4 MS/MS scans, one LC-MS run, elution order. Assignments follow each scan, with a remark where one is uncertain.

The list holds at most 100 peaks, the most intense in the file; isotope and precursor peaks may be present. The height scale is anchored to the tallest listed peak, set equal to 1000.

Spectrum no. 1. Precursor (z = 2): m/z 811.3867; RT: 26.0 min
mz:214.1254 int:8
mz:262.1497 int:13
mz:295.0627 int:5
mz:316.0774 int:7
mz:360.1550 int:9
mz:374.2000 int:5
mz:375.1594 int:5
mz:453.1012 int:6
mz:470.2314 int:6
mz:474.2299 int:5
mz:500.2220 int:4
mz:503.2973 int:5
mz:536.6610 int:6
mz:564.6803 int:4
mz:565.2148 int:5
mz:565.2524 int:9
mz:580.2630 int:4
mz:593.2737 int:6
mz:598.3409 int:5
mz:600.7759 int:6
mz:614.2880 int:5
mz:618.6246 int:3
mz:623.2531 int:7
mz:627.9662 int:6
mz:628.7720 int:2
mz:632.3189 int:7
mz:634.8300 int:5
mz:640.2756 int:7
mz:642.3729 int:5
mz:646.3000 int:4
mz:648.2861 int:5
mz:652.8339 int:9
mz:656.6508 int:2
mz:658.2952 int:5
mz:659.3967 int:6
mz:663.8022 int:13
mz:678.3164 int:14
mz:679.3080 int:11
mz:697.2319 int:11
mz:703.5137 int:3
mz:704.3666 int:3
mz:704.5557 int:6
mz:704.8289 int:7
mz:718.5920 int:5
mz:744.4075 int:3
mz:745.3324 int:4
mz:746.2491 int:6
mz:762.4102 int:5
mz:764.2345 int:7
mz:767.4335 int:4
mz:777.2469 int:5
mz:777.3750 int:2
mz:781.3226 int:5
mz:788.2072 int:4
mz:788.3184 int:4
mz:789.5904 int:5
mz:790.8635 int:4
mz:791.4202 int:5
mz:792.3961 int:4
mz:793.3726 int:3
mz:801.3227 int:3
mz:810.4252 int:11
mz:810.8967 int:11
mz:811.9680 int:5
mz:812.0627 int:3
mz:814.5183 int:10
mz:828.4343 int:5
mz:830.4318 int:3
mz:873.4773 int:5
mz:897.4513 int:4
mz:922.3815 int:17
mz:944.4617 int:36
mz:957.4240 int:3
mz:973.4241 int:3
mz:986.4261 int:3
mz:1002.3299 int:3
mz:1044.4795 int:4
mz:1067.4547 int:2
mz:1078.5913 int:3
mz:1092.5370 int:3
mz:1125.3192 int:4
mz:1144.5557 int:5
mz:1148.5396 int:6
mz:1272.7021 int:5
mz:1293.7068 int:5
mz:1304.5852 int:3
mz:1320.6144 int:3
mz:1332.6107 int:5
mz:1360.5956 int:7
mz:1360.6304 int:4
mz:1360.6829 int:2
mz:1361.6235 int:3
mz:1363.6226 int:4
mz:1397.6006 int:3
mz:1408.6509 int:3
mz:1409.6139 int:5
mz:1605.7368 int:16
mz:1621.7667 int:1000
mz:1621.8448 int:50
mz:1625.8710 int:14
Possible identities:
* GRPYNIQDFGPDSR (prob. 60%)
Peaks accounted for: 262.1497 [y2] | 360.1550 [y3-17] | 474.2299 [y4] | 614.2880 [b11-18^2+] | 678.3164 [y6] | 704.8289 [y12^2+] | 944.4617 [b8] | 1148.5396 [b10] | 1360.6304 [b12] | 1361.6235 [b12 isotope] | 1408.6509 [y12] | 1621.7667 [p]

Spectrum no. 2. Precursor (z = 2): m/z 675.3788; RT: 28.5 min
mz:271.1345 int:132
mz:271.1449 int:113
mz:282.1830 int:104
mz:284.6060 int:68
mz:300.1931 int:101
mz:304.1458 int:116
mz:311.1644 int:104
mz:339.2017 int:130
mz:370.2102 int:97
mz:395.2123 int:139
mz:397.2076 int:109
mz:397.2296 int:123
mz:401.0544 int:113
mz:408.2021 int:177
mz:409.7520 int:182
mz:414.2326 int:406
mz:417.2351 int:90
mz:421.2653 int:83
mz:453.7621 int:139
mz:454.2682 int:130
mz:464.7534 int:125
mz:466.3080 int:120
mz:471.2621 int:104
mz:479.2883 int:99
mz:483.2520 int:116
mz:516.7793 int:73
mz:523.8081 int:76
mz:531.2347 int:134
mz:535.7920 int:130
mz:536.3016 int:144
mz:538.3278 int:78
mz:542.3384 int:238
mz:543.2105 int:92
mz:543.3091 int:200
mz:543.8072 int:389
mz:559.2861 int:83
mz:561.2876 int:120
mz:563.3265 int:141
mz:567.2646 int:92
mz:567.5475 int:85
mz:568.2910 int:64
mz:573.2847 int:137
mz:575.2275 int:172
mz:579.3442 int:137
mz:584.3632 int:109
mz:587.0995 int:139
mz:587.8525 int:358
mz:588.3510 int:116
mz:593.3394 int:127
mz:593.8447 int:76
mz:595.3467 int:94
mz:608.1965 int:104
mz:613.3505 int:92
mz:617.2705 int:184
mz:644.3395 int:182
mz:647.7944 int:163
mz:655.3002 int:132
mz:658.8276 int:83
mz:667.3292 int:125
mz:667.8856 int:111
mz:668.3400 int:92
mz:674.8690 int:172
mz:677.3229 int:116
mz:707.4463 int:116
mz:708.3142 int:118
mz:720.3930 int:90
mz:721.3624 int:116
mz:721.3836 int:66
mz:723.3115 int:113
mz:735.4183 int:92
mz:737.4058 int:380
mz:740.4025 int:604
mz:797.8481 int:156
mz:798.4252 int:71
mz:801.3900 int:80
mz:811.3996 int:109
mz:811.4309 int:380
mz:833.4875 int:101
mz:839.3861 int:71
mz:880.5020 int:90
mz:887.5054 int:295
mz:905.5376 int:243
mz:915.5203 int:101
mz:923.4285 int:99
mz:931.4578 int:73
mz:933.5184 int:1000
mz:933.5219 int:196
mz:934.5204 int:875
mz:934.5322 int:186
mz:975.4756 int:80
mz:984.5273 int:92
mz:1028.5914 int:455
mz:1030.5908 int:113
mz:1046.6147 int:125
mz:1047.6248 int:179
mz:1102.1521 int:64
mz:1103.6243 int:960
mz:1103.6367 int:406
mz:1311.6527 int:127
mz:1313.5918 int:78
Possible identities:
* QAAVRPNPVIGVE (prob. 99%)
Modifications: none
Precursor mass error: -2.4 ppm
Protein match: Cobalt-zinc-cadmium resistance protein czcC (CCNA_02471, A0A0H3CAK6)
Order not fixed by the main ion series: Q1-A3, R5-N7, P8-V9, V12-E13
Peaks accounted for: 271.1449 [b3] | 304.1458 [y3] | 370.2102 [b4] | 417.2351 [y4] | 523.8081 [b10^2+] | 543.3091 [b11-18^2+] | 543.8072 [b11-17^2+] | 593.3394 [b12-17^2+] | 593.8447 [b12-17^2+ isotope] | 595.3467 [y6-18] | 613.3505 [y6] | 720.3930 [b7-17] | 737.4058 [b7] | 905.5376 [a9] | 915.5203 [b9-18] | 933.5219 [b9] | 934.5322 [b9 isotope] | 1028.5914 [b10-18] | 1046.6147 [b10] | 1103.6367 [b11]

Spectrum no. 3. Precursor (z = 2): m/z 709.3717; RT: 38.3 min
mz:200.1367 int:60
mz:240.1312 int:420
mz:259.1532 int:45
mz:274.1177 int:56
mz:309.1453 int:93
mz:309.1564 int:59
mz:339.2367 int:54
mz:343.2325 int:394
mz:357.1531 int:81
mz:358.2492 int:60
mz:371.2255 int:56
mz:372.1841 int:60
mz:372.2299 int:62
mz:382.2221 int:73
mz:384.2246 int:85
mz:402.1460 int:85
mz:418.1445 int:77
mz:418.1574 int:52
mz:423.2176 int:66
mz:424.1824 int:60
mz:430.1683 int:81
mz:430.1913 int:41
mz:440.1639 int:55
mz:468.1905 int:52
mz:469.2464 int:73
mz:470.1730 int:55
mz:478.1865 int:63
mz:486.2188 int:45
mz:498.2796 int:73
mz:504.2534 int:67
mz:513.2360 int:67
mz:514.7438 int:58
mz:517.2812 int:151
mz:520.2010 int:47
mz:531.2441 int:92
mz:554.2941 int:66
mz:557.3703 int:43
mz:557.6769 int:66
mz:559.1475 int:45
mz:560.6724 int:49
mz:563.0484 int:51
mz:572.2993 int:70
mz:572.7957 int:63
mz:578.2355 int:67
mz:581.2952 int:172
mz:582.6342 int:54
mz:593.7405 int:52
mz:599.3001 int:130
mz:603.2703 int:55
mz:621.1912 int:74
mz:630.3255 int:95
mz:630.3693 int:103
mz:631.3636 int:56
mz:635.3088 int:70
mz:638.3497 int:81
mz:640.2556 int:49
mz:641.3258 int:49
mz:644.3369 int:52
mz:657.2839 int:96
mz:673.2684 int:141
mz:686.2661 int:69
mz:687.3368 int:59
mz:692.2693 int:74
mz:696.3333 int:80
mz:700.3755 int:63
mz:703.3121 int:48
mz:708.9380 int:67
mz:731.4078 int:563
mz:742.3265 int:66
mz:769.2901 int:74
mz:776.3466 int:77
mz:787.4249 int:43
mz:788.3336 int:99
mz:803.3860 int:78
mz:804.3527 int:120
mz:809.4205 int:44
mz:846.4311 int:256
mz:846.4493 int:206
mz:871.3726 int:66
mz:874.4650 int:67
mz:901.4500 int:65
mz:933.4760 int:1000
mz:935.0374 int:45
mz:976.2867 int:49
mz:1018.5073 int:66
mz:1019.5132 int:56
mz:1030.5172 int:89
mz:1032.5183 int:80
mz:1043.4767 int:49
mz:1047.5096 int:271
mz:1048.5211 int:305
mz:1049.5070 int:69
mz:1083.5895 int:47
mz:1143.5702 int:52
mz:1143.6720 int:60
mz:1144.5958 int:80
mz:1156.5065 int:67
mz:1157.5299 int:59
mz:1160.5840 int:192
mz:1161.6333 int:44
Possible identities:
* GSLINSDTLC(+57.02)IPK (prob. 99%)
Modifications: carbamidomethylation on C10
Precursor mass error: +0.4 ppm
Protein match: Putrescine-binding periplasmic protein (CCNA_03239, A0A0H3CBV6)
Order not fixed by the main ion series: G1-L3, C10-K13
Peaks accounted for: 240.1312 [b3-18] | 339.2367 [y3-18] | 343.2325 [a4] | 371.2255 [b4] | 418.1574 [internal NSDT] | 430.1913 [internal INSD] | 517.2812 [y4] | 554.2941 [b6-18] | 572.2993 [b6] | 630.3693 [y5] | 687.3368 [b7] | 700.3755 [p-18^2+] | 731.4078 [y6] | 846.4311 [y7] | 901.4500 [b9] | 933.4760 [y8] | 1043.4767 [b10-18] | 1047.5096 [y9] | 1048.5211 [y9 isotope] | 1143.5702 [y10-17] | 1157.5299 [b11-17] | 1160.5840 [y10]

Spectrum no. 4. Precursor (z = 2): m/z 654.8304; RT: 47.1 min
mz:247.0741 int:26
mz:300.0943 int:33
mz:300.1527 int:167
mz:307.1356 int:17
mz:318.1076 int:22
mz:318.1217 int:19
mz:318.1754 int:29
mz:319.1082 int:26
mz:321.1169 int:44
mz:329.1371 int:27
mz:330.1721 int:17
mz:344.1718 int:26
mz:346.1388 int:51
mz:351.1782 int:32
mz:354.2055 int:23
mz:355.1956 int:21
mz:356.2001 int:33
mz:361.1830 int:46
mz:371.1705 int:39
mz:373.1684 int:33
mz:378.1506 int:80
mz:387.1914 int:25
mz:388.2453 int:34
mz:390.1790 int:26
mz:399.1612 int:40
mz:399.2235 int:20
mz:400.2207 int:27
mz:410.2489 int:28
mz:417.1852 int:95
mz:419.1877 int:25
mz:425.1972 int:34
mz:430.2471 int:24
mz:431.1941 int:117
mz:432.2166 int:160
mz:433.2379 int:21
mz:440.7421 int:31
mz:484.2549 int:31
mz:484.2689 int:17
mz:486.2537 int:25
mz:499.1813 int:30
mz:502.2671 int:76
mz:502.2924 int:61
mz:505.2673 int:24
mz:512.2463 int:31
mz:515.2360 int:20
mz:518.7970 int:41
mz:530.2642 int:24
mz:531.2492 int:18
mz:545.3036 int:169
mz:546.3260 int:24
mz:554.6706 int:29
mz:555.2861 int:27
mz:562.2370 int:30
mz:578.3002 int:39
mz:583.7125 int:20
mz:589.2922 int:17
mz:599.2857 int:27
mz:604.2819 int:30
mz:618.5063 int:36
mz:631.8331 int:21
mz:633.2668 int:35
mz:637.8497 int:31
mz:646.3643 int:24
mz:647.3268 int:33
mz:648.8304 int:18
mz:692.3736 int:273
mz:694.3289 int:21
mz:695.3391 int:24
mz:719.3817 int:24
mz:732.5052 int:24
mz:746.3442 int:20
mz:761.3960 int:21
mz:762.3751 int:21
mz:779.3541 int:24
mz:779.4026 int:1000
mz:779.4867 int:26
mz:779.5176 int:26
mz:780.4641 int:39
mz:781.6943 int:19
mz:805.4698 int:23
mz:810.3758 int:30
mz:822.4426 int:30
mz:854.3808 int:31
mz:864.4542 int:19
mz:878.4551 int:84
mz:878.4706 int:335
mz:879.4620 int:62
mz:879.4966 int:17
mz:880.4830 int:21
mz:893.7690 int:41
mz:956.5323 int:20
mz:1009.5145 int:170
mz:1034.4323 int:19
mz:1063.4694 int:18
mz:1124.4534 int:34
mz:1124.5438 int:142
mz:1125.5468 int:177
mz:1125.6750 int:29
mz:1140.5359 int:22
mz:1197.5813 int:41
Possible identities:
* IADMVSFLAGER (prob. 99%)
Modifications: none
Precursor mass error: -6.2 ppm
Protein match: Acetoacetyl-CoA reductase (CCNA_00545, A0A0H3C629)
Order not fixed by the main ion series: I1-A2, G10-R12
Peaks accounted for: 247.0741 [internal DM] | 300.1527 [b3] | 361.1830 [y3] | 431.1941 [b4] | 432.2166 [y4] | 502.2671 [a5] | 505.2673 [y9^2+] | 512.2463 [b5-18] | 530.2642 [b5] | 545.3036 [y5] | 589.2922 [y11-18^2+] | 599.2857 [b6-18] | 692.3736 [y6] | 746.3442 [b7-18] | 761.3960 [y7-18] | 762.3751 [y7-17] | 779.4026 [y7] | 878.4706 [y8] | 1009.5145 [y9] | 1124.5438 [y10] | 1125.5468 [y10 isotope]

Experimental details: Sample: Caulobacter vibrioides NA1000. Recorded for this sample: strain: NA1000; medium: PYE. The digestion used trypsin. Instrument for these spectra: timsTOF Pro.